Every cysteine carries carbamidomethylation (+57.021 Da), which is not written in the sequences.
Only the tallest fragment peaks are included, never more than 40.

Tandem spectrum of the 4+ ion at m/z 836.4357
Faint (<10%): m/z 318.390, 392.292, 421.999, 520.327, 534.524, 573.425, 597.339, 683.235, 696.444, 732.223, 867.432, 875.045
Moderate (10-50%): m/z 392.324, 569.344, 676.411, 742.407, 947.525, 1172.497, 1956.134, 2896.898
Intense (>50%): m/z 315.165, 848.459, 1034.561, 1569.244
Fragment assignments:
y4 520.327
y6 +GV 676.411
y8 +GD 848.459
y9 +V 947.525
y10 +S 1034.561
b3 +SVQ 315.165
int(PLSWI) 597.339
First choice: SVQIPLSWIPQSNGNYPENAISVGDGVFVVR (60%) / other (40%)

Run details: Organism: Schistosoma mansoni. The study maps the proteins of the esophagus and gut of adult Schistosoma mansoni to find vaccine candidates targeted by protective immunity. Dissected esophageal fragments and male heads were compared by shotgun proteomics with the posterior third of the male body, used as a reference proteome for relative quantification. Sample details: material: esophageal fragment; time: adult, 45 days after mouse infection. Digestion protease: trypsin.